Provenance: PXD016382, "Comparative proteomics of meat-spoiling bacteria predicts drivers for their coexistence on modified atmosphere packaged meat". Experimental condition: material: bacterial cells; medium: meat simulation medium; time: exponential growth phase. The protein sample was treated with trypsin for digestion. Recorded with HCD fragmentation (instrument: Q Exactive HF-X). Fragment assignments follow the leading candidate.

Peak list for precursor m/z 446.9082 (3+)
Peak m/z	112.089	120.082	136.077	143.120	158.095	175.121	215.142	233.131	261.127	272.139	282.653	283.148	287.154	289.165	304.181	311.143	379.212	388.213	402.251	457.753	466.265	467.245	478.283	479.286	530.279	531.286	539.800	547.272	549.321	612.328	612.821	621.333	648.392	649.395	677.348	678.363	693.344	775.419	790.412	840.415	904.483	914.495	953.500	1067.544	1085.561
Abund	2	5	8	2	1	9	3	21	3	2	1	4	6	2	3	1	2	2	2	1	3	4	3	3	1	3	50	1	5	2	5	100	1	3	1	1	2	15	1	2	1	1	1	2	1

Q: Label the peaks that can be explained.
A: y1 = 175.121, y2 = 289.165, y3 = 402.251, y4 = 549.321, y5 = 678.363, y6 = 775.419, y6++ = 388.213, y7++ = 466.265, y8++ = 539.800, y9++ = 621.333, b2 = 261.127, b4++ = 282.653, y1-NH3 = 158.095, y2-NH3 = 272.139, y7-NH3 = 914.495, y7-NH3++ = 457.753, y8-NH3++ = 531.286, y9-H2O++ = 612.328, y9-NH3++ = 612.821, b4-NH3 = 547.272, a2 = 233.131, int(YF-CO) = 283.148, int(FR) = 304.181, int(YF) = 311.143, int(YFR) = 467.245, int(FRPE) = 530.279, imm. R-NH3 = 112.089, imm. F = 120.082, imm. Y = 136.077

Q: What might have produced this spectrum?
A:
#1 PYFRPEFLNR 0.99